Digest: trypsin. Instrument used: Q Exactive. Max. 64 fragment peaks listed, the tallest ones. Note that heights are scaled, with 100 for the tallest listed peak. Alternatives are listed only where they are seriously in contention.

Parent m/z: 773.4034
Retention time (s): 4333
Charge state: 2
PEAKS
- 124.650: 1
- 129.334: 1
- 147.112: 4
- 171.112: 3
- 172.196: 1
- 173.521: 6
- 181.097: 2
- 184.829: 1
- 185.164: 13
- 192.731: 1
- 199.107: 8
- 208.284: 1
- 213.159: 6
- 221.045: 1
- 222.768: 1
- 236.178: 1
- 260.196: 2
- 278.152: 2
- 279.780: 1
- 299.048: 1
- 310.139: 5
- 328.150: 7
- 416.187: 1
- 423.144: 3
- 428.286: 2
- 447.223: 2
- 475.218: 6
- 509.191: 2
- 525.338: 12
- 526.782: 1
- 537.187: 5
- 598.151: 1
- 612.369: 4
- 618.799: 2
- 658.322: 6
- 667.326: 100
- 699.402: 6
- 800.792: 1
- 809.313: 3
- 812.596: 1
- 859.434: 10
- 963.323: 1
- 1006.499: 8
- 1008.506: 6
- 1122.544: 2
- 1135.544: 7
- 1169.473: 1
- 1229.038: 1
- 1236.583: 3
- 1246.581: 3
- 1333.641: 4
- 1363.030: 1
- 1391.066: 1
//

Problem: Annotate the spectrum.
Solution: 147.11 (y1), 260.20 (y2), 428.29 (y4), 525.34 (y5), 612.37 (y6), 699.40 (y7), 859.43 (y8), 1006.50 (y9), 1135.54 (y10), 1236.58 (y11), 618.80 (y11^2+), 1333.64 (y12), 667.33 (y12^2+), 213.16 (b2), 658.32 (y12-H2O^2+), 185.16 (a2), 171.11 (int PT-CO), 181.10 (int PT-H2O), 199.11 (int PT), 310.14 (int PTE-H2O), 328.15 (int PTE), 475.22 (int PTEF)

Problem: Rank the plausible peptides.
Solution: LVPTEFC[Carbamidomethyl]SSPPALK
Certainty: 99%
Other contenders: none

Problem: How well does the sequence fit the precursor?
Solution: Using the theoretical m/z of 773.4027, one obtains an error of +0.9 ppm.

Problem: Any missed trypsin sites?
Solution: No missed sites.

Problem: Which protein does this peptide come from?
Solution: Complement component C7 (C7, A0A9L0TLN0), residues 778 to 791.

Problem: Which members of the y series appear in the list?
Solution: y1, y2, y4, y5, y6, y7, y8, y9, y10, y11 and y12.